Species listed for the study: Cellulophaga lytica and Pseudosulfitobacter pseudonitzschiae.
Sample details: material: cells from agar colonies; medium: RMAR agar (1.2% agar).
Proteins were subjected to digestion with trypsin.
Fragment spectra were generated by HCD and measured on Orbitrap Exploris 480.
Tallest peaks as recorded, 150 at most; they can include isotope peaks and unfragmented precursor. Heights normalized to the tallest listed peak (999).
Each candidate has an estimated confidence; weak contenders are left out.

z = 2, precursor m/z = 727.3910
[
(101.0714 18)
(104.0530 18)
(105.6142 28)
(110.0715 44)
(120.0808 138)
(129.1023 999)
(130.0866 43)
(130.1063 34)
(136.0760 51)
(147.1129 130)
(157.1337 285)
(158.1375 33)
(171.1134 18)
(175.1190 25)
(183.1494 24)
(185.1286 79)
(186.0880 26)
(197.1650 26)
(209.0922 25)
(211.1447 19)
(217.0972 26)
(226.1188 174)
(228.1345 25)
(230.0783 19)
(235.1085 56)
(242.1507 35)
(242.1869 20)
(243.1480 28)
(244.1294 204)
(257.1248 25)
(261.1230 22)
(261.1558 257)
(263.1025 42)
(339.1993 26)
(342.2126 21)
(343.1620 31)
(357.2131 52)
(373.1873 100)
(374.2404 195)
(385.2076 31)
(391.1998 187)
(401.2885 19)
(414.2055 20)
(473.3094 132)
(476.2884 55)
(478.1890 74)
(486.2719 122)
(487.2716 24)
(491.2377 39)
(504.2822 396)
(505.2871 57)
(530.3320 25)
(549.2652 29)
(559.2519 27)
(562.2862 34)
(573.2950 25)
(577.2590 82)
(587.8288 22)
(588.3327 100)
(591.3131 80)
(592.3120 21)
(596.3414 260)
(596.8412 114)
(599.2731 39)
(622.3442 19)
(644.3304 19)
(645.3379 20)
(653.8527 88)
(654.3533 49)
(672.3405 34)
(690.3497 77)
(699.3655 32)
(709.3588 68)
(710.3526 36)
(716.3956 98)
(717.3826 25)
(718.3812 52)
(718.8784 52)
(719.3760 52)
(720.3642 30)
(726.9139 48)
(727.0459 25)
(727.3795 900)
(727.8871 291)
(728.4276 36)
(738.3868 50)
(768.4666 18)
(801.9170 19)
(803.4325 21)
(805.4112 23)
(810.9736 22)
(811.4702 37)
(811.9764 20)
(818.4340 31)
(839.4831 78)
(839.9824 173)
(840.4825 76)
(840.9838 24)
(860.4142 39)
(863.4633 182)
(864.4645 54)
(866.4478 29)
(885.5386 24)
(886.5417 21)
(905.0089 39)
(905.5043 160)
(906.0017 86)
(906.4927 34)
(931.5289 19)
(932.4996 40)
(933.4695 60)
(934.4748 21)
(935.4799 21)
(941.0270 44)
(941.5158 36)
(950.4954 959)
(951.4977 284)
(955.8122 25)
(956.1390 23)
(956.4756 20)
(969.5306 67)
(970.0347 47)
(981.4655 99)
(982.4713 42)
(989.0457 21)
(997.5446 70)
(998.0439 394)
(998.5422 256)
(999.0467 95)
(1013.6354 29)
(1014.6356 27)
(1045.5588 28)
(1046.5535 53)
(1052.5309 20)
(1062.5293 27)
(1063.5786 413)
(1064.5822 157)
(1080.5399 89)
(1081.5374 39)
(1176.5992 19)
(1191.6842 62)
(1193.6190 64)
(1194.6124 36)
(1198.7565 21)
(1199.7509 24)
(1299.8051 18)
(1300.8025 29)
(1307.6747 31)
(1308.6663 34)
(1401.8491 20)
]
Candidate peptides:
- FDKISFQDVLNK (99%)
Monoisotopic mass: 1452.7613 Da
Precursor mass error: +4.2 ppm
Share of listed intensity explained: 57%
Backbone bonds with an ion: 11 of 11
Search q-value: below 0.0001
Source protein: Uridylate kinase (pyrH, F0RC26)
Protein positions: 178-189
Measured neutral mass: 1452.767 Da
Order not fixed by the main ion series: none
Fragment annotation: {"101.0714": "imm(Q)", "120.0808": "imm(F)", "129.1023": "y1-H2O", "130.0866": "y1-NH3", "130.1063": "y1-H2O iso1", "147.1129": "y1", "228.1345": "int LN", "235.1085": "a2", "242.1869": "int KI", "244.1294": "y2-NH3", "261.1558": "y2", "263.1025": "b2", "343.1620": "int QDV", "357.2131": "y3-NH3", "373.1873": "b3-H2O", "374.2404": "y3", "391.1998": "b3", "473.3094": "y4", "476.2884": "a4", "486.2719": "b4-H2O", "487.2716": "b4-H2O iso1", "491.2377": "b8(2+)", "504.2822": "b4", "505.2871": "b4 iso1", "587.8288": "y10-NH3(2+)", "588.3327": "y5", "591.3131": "b5", "592.3120": "b5 iso1", "596.3414": "y10(2+)", "596.8412": "y10(2+) iso1", "645.3379": "b11-H2O(2+)", "653.8527": "y11(2+)", "654.3533": "y11(2+) iso1", "699.3655": "y6-NH3", "716.3956": "y6", "718.3812": "precursor-H2O(2+)", "718.8784": "precursor-H2O(2+) iso1", "719.3760": "precursor-H2O(2+) iso2", "720.3642": "b6-H2O", "738.3868": "b6", "863.4633": "y7", "864.4645": "y7 iso1", "866.4478": "b7", "933.4695": "y8-NH3", "934.4748": "y8-NH3 iso1", "935.4799": "y8-NH3 iso2", "950.4954": "y8", "951.4977": "y8 iso1", "981.4655": "b8", "982.4713": "b8 iso1", "1045.5588": "y9-H2O", "1046.5535": "y9-NH3", "1062.5293": "b9-H2O", "1063.5786": "y9", "1064.5822": "y9 iso1", "1080.5399": "b9", "1081.5374": "b9 iso1", "1176.5992": "b10-NH3", "1191.6842": "y10", "1193.6190": "b10", "1194.6124": "b10 iso1", "1307.6747": "b11"}